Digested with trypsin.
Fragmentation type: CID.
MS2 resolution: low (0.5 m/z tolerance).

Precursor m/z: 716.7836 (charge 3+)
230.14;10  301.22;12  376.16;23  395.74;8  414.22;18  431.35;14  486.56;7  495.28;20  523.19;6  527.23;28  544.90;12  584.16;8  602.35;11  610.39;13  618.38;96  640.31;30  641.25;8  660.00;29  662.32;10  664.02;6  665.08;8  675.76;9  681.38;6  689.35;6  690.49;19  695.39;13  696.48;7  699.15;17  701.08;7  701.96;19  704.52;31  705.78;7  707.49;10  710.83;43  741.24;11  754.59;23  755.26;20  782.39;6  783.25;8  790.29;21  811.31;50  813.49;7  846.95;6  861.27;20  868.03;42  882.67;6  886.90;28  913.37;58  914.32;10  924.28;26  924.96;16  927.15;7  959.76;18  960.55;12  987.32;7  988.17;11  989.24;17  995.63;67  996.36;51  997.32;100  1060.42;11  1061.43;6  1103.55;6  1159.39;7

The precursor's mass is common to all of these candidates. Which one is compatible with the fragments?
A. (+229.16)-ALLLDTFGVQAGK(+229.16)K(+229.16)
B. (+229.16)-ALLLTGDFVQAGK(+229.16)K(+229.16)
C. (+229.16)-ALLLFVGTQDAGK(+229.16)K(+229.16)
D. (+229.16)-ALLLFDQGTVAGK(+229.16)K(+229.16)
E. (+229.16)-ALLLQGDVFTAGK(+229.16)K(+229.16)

Best fit: B
Matched b and y ions stand at 19 for A, 24 for B, 15 for C, 17 for D and 16 for E.

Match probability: 99%
Assignments: 376.16 is y1, 790.29 is y3, 395.74 is y3^2+, 861.27 is y4, 431.35 is y4^2+, 495.28 is y5^2+, 544.90 is y6^2+, 618.38 is y7^2+, 675.76 is y8^2+, 704.52 is y9^2+, 755.26 is y10^2+, 811.31 is y11^2+, 868.03 is y12^2+, 924.28 is y13^2+, 301.22 is b1, 414.22 is b2, 527.23 is b3, 640.31 is b4, 741.24 is b5, 913.37 is b7, 1060.42 is b8, 1159.39 is b9, 886.90 is b13^2+, 695.39 is y9-H2O^2+, 710.83 is p-H2O^3+, 641.25 is b4 isotope, 914.32 is b7 isotope, 1061.43 is b8 isotope